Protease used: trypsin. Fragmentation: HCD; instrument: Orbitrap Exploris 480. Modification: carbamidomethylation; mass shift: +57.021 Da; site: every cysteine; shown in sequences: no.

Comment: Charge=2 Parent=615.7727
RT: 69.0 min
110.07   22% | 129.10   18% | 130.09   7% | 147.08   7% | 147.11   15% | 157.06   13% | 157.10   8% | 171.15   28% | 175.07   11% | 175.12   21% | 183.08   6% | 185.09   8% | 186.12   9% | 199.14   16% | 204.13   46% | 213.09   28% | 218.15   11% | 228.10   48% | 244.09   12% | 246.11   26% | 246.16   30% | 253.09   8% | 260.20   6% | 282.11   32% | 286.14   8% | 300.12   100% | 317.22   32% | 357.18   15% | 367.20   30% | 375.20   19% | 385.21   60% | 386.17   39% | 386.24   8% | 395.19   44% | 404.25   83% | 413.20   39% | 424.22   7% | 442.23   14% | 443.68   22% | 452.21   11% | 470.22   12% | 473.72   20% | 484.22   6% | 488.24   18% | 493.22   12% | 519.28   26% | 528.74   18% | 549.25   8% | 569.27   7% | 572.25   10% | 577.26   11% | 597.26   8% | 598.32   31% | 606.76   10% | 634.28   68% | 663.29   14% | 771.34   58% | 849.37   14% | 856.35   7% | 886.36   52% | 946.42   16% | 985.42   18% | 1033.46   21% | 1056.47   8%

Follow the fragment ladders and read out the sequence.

In neutral form, the 2+ precursor at m/z 615.7727 has a mass of 1229.531 Da.

y series, read from the C-terminus, starting from water plus a proton (19.018):
y1 175.12: +156.10 = R
y2 246.16: +71.04 = A
y3 375.20: +129.04 = E
y5 577.26: +202.06 = tentatively A + M, or D + S, order unknown
y6 634.28: +57.02 = G
y7 771.34: +137.06 = H
y8 886.36: +115.02 = D
y9 985.42: +99.06 = V
y10 1056.47: +71.05 = A
Last y ion to MH+: 174.07 = perhaps S + S

Start at 1.007 (a proton) and follow the b series from the N-terminus:
b2 175.07: +174.06 = perhaps S + S
b3 246.11: +71.04 = A
b ion 597.26: +351.15 = a stretch of undetermined residues

Sequence with mass gaps: (174.06 Da)AVDHG(202.06 Da)EAR.

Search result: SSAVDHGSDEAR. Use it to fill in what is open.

SS accounts for the 174.06 gap (calc. 174.064).
SD accounts for the 202.06 gap (calc. 202.059).
The peptide's calculated mass is 1229.527 Da.

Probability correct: 99%
Peak assignments: y1 +R at 175.12 | y2 +A at 246.16 | y3 +E at 375.20 | y5 +SD at 577.26 | y6 +G at 634.28 | y7 +H at 771.34 | y7++ at 386.17 | y8 +D at 886.36 | y8++ at 443.68 | y9 +V at 985.42 | y9++ at 493.22 | y10 +A at 1056.47 | y10++ at 528.74 | y11++ +S at 572.25 | b2 +SS at 175.07 | b3 +A at 246.11 | b6 +VDH at 597.26 | y9-H2O++ at 484.22 | b2-H2O at 157.06 | b3-H2O at 228.10 | a2 at 147.08 | a6 at 569.27 | precursor-H2O++ at 606.76 | internal AVD at 286.14 | H immonium at 110.07